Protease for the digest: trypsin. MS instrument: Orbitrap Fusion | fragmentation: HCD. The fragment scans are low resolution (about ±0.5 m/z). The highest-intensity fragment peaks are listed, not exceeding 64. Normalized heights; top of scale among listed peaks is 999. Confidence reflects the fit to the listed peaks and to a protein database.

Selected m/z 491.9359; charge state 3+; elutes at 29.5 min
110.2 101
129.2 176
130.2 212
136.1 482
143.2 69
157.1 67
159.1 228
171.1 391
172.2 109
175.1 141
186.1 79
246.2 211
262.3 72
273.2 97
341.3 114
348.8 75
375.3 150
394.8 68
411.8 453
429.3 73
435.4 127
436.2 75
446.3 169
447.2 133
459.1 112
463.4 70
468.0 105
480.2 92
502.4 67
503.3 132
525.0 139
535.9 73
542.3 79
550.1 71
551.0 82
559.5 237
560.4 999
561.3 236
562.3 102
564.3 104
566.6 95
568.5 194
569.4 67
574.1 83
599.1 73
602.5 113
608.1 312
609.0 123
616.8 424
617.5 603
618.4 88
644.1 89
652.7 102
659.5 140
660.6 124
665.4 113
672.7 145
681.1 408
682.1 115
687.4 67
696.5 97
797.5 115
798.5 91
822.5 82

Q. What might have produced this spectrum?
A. LGAPSNHTHLALSR - firm, 99%

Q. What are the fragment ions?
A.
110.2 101 imm(H)
129.2 176 n/a
130.2 212 n/a
136.1 482 n/a
143.2 69 a2
157.1 67 y1-H2O
159.1 228 n/a
171.1 391 b2
172.2 109 n/a
175.1 141 y1
186.1 79 n/a
246.2 211 n/a
262.3 72 y2
273.2 97 n/a
341.3 114 n/a
348.8 75 y6²⁺
375.3 150 y3
394.8 68 n/a
411.8 453 y11³⁺
429.3 73 y4-NH3
435.4 127 n/a
436.2 75 n/a
446.3 169 y4
447.2 133 n/a
459.1 112 n/a
463.4 70 n/a
468.0 105 y8²⁺
480.2 92 n/a
502.4 67 n/a
503.3 132 n/a
525.0 139 y9²⁺
535.9 73 n/a
542.3 79 y5-NH3
550.1 71 n/a
551.0 82 n/a
559.5 237 y5 or y10-H2O²⁺
560.4 999 n/a
561.3 236 n/a
562.3 102 n/a
564.3 104 n/a
566.6 95 n/a
568.5 194 y10²⁺
569.4 67 n/a
574.1 83 n/a
599.1 73 n/a
602.5 113 n/a
608.1 312 n/a
609.0 123 n/a
616.8 424 y11²⁺
617.5 603 n/a
618.4 88 n/a
644.1 89 n/a
652.7 102 y12²⁺
659.5 140 n/a
660.6 124 n/a
665.4 113 n/a
672.7 145 n/a
681.1 408 y13²⁺
682.1 115 n/a
687.4 67 n/a
696.5 97 y6
797.5 115 y7
798.5 91 n/a
822.5 82 n/a